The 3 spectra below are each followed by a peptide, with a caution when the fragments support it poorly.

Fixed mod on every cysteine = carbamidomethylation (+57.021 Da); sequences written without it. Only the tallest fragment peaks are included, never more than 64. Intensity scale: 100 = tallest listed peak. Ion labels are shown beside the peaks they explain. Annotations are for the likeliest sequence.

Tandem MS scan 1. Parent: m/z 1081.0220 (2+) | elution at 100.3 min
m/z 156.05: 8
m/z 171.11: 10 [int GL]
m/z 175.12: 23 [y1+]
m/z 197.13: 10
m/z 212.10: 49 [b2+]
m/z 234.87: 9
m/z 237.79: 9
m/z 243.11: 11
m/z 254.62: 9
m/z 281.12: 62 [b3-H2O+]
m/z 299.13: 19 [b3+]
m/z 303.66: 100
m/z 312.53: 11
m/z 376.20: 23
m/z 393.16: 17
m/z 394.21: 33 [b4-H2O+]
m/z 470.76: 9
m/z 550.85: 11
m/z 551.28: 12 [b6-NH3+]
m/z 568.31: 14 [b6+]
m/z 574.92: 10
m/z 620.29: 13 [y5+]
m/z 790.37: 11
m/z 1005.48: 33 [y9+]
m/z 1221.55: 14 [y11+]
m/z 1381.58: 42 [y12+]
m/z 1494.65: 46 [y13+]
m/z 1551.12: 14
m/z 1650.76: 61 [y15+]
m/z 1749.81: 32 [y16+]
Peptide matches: {"NPSIVGVLCTDSQGLN(+0.98)LGCR": "40%"}

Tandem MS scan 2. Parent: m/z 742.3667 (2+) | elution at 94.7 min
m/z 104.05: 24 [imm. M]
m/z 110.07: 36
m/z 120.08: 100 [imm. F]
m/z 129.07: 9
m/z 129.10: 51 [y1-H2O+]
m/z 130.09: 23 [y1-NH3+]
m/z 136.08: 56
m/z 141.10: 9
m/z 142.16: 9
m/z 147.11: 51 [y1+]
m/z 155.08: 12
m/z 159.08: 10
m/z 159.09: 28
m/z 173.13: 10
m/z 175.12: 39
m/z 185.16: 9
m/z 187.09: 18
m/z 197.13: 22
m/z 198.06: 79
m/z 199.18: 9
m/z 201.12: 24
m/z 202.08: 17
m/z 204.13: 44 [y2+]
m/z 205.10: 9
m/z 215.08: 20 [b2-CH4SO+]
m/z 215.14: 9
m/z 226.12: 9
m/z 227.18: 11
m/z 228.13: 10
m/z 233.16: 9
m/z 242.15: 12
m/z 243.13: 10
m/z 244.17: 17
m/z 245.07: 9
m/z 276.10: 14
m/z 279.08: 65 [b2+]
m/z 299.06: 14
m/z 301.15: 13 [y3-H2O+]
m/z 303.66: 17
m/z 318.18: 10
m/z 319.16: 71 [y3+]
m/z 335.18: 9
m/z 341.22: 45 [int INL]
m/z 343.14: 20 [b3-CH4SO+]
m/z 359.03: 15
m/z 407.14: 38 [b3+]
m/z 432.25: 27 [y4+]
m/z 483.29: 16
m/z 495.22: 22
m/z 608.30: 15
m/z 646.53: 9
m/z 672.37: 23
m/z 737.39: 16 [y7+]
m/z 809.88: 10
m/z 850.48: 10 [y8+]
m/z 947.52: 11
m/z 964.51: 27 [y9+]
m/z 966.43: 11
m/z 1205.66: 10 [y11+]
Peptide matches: {"M(+15.99)MQINLTGFLN(+0.98)GK": "65%", "MM(+15.99)QINLTGFLN(+0.98)GK": "30%"}
Same sequence; the site is what is uncertain.
Protein match: Serine/arginine repetitive matrix protein 1 (SRRM1, Q8IYB3) | Species: Homo sapiens

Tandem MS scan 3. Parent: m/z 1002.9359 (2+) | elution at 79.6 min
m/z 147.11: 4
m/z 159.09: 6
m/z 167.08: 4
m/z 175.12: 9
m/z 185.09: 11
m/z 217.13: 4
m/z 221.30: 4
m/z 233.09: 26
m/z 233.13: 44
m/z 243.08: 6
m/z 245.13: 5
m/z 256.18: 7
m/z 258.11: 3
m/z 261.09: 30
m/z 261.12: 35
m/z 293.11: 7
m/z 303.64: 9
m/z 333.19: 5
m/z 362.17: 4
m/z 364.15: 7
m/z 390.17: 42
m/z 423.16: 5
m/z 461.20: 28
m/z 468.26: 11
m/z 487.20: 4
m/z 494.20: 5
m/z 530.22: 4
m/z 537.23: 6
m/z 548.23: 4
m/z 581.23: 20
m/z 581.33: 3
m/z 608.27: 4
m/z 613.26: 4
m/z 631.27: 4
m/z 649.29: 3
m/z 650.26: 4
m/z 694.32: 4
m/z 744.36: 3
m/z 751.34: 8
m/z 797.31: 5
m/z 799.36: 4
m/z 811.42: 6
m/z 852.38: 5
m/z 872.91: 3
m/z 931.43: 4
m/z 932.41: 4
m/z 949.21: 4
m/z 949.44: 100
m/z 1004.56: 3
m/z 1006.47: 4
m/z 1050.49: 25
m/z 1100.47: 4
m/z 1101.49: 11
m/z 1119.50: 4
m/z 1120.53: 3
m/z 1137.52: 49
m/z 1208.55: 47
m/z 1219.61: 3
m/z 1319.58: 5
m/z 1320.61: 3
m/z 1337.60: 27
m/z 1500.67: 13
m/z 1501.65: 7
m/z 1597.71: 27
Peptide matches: no confident match

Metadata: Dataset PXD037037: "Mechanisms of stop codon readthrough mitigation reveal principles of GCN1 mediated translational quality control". The study covers Caenorhabditis elegans and Homo sapiens. Proteins were subjected to digestion with trypsin. Instrument: Q Exactive HF, HCD.